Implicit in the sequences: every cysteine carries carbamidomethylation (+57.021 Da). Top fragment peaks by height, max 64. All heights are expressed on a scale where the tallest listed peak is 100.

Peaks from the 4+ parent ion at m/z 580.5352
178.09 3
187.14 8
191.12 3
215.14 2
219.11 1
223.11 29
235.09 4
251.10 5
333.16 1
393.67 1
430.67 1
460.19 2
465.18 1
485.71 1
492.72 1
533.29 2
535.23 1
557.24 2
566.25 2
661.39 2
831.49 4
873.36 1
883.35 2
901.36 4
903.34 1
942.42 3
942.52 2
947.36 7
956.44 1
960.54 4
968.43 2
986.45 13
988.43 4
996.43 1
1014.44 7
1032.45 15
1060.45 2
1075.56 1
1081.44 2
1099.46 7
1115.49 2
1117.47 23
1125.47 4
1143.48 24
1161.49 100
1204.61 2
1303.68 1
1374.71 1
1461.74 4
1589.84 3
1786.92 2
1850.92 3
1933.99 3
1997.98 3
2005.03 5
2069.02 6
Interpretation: SYAFNM[Oxidation]KSAVEDEGLKGKISE
Conf.: 99%
Molecular formula: C100H159N25O36S
Error: +0.7 ppm
Share of listed intensity explained: 26%
Cleavages seen: 14 of 20
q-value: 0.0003
Residues whose order the peaks leave open: S1-Y2, N5-M6, G14-L15, G17-I19, S20-E21
Peak annotations:
223.11	a2
235.09	y2
251.10	b2
333.16	internal AFN
533.29	y5
661.39	y6
831.49	y8
942.52	y9-H2O
960.54	y9
1075.56	y10
1204.61	y11
1303.68	y12
1374.71	y13
1461.74	y14
1589.84	y15
1786.92	y17-CH4SO
1850.92	y17
1933.99	y18-CH4SO
1997.98	y18
2005.03	y19-CH4SO
2069.02	y19

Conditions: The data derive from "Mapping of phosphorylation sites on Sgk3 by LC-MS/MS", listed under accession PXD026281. Source organism: Homo sapiens. Experimental condition: strain: HEK 293T cells (expression host); material: purified recombinant Sgk3 protein; extract: GluC digest. Digestion enzyme: Glu-C. The spectra were recorded on Q Exactive. Multiply charged fragments may be listed at their singly charged m/z, since the data were charge-deconvoluted.